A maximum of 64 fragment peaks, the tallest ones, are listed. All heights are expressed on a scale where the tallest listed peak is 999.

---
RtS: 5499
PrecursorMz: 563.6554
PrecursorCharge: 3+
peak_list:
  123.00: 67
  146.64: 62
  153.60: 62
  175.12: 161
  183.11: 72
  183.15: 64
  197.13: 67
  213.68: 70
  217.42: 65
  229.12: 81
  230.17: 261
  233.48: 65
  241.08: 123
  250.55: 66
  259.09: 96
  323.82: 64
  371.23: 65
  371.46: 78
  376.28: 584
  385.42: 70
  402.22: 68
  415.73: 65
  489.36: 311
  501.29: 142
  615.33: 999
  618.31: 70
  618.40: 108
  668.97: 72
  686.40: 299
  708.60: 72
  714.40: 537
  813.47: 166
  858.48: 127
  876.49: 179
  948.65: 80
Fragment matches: [(376.28, "y1"), (489.36, "y2"), (618.40, "y3"), (876.49, "y5"), (402.22, "b2"), (501.29, "b3"), (615.33, "b4"), (714.40, "b5"), (813.47, "b6"), (858.48, "y5-H2O"), (686.40, "a5"), (229.12, "VE internal"), (241.08, "EE-H2O internal"), (259.09, "EE internal"), (230.17, "intact tag")]
Best match: (tmt)-DGVNVVEEEIK(tmt) [confident]
Molecular formula: C68[13C]8H127N15[15N]2O25; Theoretical neutral mass: 1687.9398 Da; Precursor error: +2.7 ppm; Backbone bonds with an ion: 8 of 10; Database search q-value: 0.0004; Protein: BMP-2-inducible protein kinase (Bmp2k, Q91Z96); Species: Mus musculus; Residues whose order the peaks leave open: D1-G2

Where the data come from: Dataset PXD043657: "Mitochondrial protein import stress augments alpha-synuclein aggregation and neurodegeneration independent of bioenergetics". The sample derives from Mus musculus. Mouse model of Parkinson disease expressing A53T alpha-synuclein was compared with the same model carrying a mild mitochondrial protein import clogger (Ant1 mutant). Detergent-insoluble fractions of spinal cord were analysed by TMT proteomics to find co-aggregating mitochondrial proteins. Experimental condition: material: spinal cord, Triton X-100 insoluble fraction; extract: 0.5% Triton X-100 insoluble fraction. Proteolysis: trypsin. Acquisition instrument: Orbitrap Fusion Lumos.